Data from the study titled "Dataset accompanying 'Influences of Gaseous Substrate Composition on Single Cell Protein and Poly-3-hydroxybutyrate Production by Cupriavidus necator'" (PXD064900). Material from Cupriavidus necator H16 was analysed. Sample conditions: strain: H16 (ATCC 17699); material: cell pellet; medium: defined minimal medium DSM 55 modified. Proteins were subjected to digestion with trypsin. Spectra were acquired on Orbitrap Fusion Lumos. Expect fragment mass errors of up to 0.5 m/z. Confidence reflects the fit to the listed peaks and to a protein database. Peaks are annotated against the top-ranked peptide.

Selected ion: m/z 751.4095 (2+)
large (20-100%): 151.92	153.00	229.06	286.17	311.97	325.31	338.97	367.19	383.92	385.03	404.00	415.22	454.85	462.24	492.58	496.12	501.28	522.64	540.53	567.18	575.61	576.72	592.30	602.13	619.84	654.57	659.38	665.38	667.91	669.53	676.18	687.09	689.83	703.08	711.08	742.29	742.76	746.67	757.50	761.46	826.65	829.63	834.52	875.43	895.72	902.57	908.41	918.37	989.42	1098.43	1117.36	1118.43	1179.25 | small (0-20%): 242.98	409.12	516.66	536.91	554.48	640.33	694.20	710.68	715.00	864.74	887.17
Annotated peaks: y9 = 1117.36 | y7 = 875.43 | y8 = 989.42 | b4-H2O = 367.19 | b3 = 286.17 | y4 = 501.28 | b5-NH3 = 496.12 | y9 iso1 = 1118.43 | precursor-H2O++ = 742.29 | y11++ = 659.38
Peptide: IATVQNPYNLVNR
Confidence in the match: almost certain
Lower-ranked matches: none found
Modifications: none
Chemical formula: C66H108N20O20
Error: -0.3 ppm
Explained intensity: 24%
Protein: Aldo/keto reductase (H16_A1400, Q0KBT5)
Location: 198-210
Organism: Cupriavidus necator
Observed mass: 1500.804 Da
Order taken from the database: I1-A2, P7-N9, L10-R13